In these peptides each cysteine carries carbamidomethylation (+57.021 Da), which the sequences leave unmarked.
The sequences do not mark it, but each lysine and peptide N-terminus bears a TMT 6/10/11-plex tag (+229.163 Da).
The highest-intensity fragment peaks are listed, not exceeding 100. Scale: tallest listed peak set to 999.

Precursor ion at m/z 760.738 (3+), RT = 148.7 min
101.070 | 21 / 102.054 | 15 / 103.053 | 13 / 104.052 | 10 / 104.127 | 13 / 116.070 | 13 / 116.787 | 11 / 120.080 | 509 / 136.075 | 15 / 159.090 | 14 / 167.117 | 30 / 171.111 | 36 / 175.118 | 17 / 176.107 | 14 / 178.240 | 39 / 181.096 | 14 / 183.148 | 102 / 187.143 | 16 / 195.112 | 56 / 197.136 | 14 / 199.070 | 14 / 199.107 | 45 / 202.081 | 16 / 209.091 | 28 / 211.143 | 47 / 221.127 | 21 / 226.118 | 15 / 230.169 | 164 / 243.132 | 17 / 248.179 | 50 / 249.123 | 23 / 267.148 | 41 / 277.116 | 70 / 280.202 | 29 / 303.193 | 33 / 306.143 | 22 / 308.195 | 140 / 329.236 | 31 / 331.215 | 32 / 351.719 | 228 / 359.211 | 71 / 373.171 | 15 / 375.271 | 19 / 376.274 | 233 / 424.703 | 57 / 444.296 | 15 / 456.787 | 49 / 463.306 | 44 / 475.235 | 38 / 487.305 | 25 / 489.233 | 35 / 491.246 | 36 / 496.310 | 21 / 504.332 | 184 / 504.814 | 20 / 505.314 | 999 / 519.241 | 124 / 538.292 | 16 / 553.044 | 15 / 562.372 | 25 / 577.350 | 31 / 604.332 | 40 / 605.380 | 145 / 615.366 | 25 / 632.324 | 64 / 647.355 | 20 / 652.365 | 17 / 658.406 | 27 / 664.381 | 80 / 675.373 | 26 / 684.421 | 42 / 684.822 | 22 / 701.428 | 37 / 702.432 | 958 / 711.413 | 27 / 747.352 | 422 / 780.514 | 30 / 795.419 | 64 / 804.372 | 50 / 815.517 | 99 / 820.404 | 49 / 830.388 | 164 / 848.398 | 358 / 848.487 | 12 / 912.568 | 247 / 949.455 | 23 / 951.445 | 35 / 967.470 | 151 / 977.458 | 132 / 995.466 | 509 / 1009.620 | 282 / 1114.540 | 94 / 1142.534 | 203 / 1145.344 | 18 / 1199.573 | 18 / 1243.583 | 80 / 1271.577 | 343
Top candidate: ECLDTFFEPPLPTQK
Reliability: 0.99
PTMs: only the fixed ones | Share of listed intensity explained: 85% | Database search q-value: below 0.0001 | Source protein: Amine oxidase domain-containing protein (PAOX, A0ABI7X9X9) | Residues: 295-309 | Protein's organism: Felis catus
Peak identities: y1+ 376.274; y2+ 504.332; y3+ 605.380; y3++ 303.193; y4+ 702.432; y4++ 351.719; y5+ 815.517; y6+ 912.568; y6++ 456.787; y7+ 1009.620; y7++ 505.314; b1+ 359.211; b2+ 519.241; b3+ 632.324; b4+ 747.352; b5+ 848.398; b6+ 995.466; b7+ 1142.534; b8+ 1271.577; y2-NH3+ 487.305; y4-H2O+ 684.421; y7-H2O++ 496.310; b5-H2O+ 830.388; b6-H2O+ 977.458; a1+ 331.215; a2+ 491.246; a3+ 604.332; a5+ 820.404; a6+ 967.470; a7+ 1114.540; a8+ 1243.583; internal PP-CO 167.117; internal PT-CO 171.111; internal PT-H2O 181.096; internal PL-CO 183.148; internal PP 195.112; internal PT 199.107; internal PL 211.143; internal TF-CO 221.127; internal TF 249.123; internal FE 277.116; internal PPL 308.195; imm Q 101.070; imm E 102.054; imm F 120.080; tag ion 230.169

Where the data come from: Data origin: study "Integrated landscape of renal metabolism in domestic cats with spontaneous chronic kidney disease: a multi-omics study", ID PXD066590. Organism of origin: Felis catus. Recorded for this sample: material: kidney cortex. Protein digestion was performed with trypsin. Acquired on Orbitrap Fusion Lumos.